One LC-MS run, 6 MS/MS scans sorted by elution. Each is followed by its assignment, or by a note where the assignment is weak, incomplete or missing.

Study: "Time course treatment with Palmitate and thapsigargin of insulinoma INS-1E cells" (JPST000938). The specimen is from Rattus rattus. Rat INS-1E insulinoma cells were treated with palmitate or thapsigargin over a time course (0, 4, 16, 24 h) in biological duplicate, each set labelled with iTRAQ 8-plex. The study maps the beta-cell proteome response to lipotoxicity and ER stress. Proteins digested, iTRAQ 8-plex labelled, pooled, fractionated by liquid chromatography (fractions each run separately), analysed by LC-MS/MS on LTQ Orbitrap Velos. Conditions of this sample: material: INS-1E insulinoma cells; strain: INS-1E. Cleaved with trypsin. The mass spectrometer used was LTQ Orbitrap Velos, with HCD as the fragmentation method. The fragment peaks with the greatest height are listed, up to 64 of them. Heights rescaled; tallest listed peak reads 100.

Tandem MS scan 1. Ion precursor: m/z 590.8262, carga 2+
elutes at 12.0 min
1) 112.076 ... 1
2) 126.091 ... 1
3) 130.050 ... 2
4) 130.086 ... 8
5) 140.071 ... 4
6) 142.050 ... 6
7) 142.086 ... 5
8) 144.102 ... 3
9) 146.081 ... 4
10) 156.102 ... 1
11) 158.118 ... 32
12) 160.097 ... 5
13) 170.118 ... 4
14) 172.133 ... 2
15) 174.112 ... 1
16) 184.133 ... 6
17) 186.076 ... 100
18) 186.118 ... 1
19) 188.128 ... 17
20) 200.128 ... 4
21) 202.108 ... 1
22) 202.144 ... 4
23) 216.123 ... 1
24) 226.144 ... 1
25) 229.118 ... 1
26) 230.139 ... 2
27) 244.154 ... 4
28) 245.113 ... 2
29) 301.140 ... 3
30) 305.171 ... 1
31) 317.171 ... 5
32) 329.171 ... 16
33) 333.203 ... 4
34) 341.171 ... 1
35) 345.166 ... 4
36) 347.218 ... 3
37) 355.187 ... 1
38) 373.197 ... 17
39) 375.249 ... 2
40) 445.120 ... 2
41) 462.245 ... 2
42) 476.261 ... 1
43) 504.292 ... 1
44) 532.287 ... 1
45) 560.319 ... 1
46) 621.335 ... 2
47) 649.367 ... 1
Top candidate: none found

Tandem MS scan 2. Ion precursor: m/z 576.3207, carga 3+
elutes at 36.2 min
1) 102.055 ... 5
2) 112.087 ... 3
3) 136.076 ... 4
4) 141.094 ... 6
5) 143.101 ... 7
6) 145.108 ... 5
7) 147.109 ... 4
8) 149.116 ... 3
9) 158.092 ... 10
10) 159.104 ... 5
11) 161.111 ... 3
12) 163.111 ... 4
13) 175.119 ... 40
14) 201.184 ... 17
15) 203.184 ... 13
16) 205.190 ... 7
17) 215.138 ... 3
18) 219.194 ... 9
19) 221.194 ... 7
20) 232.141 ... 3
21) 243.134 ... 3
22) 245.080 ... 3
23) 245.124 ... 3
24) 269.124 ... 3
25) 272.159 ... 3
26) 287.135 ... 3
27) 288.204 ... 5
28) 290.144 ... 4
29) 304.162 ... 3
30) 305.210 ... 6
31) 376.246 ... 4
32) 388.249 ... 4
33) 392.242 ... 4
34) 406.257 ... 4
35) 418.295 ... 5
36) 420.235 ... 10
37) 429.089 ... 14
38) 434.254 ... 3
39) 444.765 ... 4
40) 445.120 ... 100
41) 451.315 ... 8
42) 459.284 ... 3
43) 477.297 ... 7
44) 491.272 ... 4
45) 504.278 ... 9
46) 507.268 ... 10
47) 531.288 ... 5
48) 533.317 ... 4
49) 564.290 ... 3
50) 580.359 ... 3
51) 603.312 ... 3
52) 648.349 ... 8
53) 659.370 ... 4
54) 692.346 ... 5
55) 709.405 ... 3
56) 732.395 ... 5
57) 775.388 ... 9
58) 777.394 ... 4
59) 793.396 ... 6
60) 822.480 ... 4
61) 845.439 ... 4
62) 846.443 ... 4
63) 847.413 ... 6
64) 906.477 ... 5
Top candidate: [iTRAQ8plex]-SRLNLFTQSNSR (0.75); else [iTRAQ8plex]-EVERARTIYER at M+1 (0.10)
Labelled peaks for the first candidate: {"imm R-NH3": 112.087, "y1-NH3": 158.092, "y1": 175.119, "y2-NH3": 245.124, "y5-H2O²⁺": 287.135, "cleaved tag": 305.210, "b4²⁺": 388.249, "b1": 392.242, "b5²⁺": 444.765, "y11-H2O²⁺": 659.370, "y6": 692.346}

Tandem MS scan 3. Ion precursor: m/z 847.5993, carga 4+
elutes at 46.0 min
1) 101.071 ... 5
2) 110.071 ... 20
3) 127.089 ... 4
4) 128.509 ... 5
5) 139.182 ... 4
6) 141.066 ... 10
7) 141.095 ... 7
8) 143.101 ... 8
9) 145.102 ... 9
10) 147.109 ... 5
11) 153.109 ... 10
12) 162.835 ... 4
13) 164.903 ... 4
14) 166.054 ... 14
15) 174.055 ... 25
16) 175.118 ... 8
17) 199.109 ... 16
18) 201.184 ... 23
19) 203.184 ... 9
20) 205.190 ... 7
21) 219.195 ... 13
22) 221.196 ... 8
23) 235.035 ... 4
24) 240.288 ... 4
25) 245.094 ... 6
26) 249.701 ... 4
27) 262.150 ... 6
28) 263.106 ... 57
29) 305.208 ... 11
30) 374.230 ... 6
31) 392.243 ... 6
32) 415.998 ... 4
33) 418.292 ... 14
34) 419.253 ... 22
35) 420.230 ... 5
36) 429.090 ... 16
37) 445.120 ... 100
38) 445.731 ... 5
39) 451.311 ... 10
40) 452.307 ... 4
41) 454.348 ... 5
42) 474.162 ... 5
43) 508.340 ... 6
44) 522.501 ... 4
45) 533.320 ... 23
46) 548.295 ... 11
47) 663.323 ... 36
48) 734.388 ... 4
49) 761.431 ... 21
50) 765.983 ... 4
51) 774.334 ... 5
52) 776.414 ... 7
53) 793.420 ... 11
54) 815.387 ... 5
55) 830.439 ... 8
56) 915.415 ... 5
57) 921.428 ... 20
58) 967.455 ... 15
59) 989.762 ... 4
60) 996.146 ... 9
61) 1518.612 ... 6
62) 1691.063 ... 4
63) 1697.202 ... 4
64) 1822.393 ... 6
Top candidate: no peptide assigned

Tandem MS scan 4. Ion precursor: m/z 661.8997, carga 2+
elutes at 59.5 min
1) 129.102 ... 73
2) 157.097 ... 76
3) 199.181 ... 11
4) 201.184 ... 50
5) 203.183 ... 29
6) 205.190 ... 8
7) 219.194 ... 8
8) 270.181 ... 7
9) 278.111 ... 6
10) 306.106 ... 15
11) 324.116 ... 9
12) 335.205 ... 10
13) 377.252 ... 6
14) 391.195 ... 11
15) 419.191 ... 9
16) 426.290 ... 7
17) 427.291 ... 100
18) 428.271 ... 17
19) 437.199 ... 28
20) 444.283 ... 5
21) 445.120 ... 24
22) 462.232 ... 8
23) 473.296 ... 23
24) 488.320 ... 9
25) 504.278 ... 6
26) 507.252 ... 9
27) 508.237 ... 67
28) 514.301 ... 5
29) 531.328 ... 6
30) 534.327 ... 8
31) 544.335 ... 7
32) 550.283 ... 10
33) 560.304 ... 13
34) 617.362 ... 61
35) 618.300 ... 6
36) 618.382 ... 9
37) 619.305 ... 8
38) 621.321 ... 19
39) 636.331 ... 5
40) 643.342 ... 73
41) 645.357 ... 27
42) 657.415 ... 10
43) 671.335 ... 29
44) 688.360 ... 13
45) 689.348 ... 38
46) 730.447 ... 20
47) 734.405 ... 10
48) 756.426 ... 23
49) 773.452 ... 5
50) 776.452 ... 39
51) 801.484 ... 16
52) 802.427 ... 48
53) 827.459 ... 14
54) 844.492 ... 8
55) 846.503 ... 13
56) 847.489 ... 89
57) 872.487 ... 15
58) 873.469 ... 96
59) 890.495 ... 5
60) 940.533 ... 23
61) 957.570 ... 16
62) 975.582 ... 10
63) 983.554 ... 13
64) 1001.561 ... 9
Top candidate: unknown

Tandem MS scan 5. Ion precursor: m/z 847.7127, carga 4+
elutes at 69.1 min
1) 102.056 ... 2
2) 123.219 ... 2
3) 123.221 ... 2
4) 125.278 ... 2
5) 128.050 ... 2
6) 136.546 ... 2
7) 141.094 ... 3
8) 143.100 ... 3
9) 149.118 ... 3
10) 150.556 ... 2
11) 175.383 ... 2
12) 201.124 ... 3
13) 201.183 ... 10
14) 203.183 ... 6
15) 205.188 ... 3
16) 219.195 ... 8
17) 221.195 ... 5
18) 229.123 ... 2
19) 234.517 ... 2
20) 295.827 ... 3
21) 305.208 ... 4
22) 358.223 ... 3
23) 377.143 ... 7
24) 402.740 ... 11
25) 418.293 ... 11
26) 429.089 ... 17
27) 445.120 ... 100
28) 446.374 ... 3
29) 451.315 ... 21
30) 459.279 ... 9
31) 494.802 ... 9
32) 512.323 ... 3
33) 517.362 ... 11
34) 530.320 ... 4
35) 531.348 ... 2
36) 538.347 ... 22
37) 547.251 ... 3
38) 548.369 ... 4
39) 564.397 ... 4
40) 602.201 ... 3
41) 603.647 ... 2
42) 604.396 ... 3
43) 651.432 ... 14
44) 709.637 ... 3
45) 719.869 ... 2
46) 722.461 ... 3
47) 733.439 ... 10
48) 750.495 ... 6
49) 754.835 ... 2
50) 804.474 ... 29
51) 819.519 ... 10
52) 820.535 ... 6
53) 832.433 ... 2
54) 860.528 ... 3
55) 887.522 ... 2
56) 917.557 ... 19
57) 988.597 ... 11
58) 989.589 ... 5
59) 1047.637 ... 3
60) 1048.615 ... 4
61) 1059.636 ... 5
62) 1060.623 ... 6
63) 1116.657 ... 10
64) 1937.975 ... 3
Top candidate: unknown

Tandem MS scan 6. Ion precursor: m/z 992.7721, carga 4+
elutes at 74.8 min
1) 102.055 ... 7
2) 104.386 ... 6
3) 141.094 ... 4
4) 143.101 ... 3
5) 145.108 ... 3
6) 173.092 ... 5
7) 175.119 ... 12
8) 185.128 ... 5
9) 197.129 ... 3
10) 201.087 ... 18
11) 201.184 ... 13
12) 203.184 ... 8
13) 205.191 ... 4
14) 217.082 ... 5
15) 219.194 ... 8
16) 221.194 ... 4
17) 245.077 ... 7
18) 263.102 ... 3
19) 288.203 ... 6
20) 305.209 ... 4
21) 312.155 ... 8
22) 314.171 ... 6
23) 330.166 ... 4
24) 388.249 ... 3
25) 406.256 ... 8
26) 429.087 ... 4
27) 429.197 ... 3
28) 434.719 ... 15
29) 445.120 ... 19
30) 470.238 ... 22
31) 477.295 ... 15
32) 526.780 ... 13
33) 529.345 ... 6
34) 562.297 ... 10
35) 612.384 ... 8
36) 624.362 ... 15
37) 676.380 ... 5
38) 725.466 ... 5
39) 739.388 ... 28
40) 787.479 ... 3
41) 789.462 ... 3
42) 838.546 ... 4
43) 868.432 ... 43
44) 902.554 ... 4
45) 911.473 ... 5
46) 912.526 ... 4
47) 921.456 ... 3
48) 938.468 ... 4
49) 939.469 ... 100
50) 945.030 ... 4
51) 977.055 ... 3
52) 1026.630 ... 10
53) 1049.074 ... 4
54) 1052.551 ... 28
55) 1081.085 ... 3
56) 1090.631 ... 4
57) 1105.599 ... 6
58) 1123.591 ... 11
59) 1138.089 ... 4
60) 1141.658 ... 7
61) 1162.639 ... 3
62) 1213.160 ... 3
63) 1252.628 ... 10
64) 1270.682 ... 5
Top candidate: not identified